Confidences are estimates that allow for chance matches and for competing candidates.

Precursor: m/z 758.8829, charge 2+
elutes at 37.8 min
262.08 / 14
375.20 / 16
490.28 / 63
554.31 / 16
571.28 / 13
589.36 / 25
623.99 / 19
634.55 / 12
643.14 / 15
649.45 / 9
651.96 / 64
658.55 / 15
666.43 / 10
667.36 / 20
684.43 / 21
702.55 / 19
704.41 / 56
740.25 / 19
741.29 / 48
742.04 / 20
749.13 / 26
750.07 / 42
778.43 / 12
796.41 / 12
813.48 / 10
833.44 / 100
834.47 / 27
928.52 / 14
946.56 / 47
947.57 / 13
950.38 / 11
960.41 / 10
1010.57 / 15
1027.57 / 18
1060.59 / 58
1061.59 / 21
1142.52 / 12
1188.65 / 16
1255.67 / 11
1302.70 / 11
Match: LTNQNLEDVDISR
Match confidence: 0.99
Modified residues: none
Explained intensity: 78%
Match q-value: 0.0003
Neutral mass: 1515.751 Da
Residues the ladder does not order: S12-R13
Fragment matches:
262.08 / 14 (y2)
375.20 / 16 (y3)
490.28 / 63 (y4)
554.31 / 16 (b5-NH3)
571.28 / 13 (b5)
589.36 / 25 (y5)
623.99 / 19 (none)
634.55 / 12 (none)
643.14 / 15 (none)
649.45 / 9 (none)
651.96 / 64 (y11++)
658.55 / 15 (none)
666.43 / 10 (b6-H2O)
667.36 / 20 (b6-NH3)
684.43 / 21 (b6)
702.55 / 19 (y12++)
704.41 / 56 (y6)
740.25 / 19 (none)
741.29 / 48 (none)
742.04 / 20 (none)
749.13 / 26 (none)
750.07 / 42 (precursor-H2O++)
778.43 / 12 (none)
796.41 / 12 (b7-NH3)
813.48 / 10 (b7)
833.44 / 100 (y7)
834.47 / 27 (y7 M+1)
928.52 / 14 (b8)
946.56 / 47 (y8)
947.57 / 13 (y8 M+1)
950.38 / 11 (none)
960.41 / 10 (none)
1010.57 / 15 (b9-NH3)
1027.57 / 18 (b9)
1060.59 / 58 (y9)
1061.59 / 21 (y9 M+1)
1142.52 / 12 (b10)
1188.65 / 16 (y10)
1255.67 / 11 (b11)
1302.70 / 11 (y11)

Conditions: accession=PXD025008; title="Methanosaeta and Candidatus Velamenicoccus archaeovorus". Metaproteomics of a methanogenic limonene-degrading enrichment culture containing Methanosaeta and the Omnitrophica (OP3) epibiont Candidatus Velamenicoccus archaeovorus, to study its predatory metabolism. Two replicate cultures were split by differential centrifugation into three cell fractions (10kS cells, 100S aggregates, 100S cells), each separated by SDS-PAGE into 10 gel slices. Sample details: run type: fraction series; organism: Methanosaeta and Candidatus Velamenicoccus archaeovorus (enrichment culture); material: cells; medium: methanogenic medium with limonene as carbon source; fraction: gel slice 10. Digestion: trypsin. The instrument was LTQ Orbitrap Velos, and the fragmentation method was CID. Expect fragment mass errors of up to 0.5 m/z.